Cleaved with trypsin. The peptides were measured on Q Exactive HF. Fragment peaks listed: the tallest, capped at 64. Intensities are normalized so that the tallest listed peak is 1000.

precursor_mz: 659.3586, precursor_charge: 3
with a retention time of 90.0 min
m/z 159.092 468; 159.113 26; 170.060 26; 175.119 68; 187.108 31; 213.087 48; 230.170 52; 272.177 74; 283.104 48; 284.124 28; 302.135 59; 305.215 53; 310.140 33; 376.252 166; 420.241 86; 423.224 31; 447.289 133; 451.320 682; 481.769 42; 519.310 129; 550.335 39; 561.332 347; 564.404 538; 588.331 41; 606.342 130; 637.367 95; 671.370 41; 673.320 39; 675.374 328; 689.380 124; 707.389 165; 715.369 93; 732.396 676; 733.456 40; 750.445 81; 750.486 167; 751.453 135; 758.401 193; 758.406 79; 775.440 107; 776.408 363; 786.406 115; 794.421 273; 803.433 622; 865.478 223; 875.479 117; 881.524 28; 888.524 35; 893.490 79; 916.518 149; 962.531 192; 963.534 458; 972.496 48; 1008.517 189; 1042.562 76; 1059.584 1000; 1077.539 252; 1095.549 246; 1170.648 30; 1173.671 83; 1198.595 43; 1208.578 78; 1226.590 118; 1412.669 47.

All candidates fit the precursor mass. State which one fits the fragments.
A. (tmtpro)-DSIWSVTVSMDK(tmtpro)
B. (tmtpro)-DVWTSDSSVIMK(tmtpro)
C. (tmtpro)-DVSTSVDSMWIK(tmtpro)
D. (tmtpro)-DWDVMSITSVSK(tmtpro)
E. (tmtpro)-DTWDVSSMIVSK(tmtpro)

C. Looking at matched b and y ions, we get 3 for A, 5 for B, 14 for C, 2 for D and 4 for E.

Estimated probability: 0.99
Peak annotations:
451.32,y1
564.40,y2
159.09,immonium W
776.41,b5-H2O
794.42,b5
1077.54,b8-H2O
1095.55,b8
1008.52,b7
750.49,y3
707.39,b4
606.34,b3
519.31,b2
689.38,b4-H2O
1226.59,b9
875.48,b6-H2O
420.24,b1
893.49,b6
1208.58,b9-H2O
302.14,SVD internal
305.22,tag ion
1412.67,b10
1198.60,a9
588.33,b3-H2O
733.46,y3-NH3
187.11,VS internal
881.52,y4
284.12,SVD-H2O internal
159.11,VS-CO internal